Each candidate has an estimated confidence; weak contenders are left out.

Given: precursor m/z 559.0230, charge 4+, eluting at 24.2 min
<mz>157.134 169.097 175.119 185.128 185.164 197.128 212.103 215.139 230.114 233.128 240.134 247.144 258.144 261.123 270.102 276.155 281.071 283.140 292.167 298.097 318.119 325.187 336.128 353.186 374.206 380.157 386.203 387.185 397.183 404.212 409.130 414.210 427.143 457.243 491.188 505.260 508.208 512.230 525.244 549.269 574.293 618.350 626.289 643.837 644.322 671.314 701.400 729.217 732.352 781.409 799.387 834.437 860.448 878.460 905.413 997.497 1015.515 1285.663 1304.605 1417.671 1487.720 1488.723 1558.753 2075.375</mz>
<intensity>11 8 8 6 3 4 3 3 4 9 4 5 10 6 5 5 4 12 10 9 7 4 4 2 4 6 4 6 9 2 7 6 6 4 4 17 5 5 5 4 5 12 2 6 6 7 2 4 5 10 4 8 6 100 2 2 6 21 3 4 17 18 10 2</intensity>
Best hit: YKPANNQIEC[+57.0215]HPYLTQEK (confidence 99%)
Modified residues: carbamidomethylation on C10
Formula: C98H149N27O31S
Calculated mass: 2232.0634 Da
Precursor mass error: -0.2 ppm
Backbone bonds with an ion: 11 of 17
Observed mass: 2232.063 Da
Order not fixed by the main ion series: Y1-K2, P3-N5, N6-Q7, E9-C10, E17-K18
Fragment ions:
- int(PA), 169.097
- int(LT-H2O), 197.128
- int(TQ-H2O), 212.103
- int(LT), 215.139
- int(TQ), 230.114
- int(PY-CO), 233.128
- y2-H2O, 258.144
- int(PY), 261.123
- int(C[+57.0215]H-CO), 270.102
- y2, 276.155
- int(PAN), 283.140
- b2, 292.167
- int(C[+57.0215]H), 298.097
- int(PYL), 374.206
- y3-H2O, 386.203
- y3-NH3, 387.185
- int(PANN), 397.183
- y3, 404.212
- y4, 505.260
- int(PANNQ), 525.244
- b5, 574.293
- y5, 618.350
- b6-NH3, 671.314
- int(PYLTQE), 732.352
- y6, 781.409
- b7-NH3, 799.387
- y7-H2O, 860.448
- y7, 878.460
- y8-H2O, 997.497
- y8, 1015.515
- y10, 1304.605
- y11, 1417.671

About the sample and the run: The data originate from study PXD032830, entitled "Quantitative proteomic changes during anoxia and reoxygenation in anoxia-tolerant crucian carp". The study asks how the proteome of the anoxia-tolerant crucian carp responds to anoxia and reoxygenation. Brain, heart and liver from fish kept in normoxia, five days of anoxia, or five days of anoxia plus one day of reoxygenation (six fish per group) were analysed by label-free proteomics. Enzyme: trypsin. These spectra were measured on Q Exactive.